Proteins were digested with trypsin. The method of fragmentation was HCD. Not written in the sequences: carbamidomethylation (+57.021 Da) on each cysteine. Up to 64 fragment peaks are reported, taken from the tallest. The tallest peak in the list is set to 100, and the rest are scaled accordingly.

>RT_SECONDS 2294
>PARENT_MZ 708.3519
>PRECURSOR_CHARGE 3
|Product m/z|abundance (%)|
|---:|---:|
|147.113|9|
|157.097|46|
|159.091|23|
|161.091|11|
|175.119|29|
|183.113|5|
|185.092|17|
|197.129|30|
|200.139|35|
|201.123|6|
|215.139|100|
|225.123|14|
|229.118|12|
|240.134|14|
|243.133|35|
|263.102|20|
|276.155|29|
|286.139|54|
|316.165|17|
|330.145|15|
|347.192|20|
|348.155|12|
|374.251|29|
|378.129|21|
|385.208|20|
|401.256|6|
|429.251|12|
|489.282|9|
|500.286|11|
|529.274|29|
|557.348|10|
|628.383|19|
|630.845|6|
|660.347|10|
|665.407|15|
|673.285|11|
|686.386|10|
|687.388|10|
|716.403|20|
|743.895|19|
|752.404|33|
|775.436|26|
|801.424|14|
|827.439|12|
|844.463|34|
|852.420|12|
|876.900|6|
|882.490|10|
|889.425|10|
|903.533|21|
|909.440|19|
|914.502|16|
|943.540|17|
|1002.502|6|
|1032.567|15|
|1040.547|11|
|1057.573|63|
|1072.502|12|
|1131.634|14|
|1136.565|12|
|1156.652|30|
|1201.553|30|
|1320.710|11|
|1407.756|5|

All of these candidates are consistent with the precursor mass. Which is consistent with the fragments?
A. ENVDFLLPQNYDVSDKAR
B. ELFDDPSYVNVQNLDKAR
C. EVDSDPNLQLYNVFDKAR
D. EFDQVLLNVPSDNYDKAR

Candidate B, ELFDDPSYVNVQNLDKAR. Ion types: b and y; matched: 3 for A, 11 for B, 4 for C and 3 for D.

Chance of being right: 0.99
Assigned peaks:
- y_1, 175.119
- a_2, 215.139
- b_2-H2O, 225.123
- b_2, 243.133
- internal PSY-H2O, 330.145
- internal PSY, 348.155
- y_3, 374.251
- internal FDD, 378.129
- y_4, 489.282
- y_11++, 660.347
- y_6, 716.403
- y_13-NH3++, 743.895
- y_13++, 752.404
- y_7-NH3, 827.439
- y_7, 844.463
- y_8, 943.540
- y_9-NH3, 1040.547
- y_9, 1057.573
- y_10, 1156.652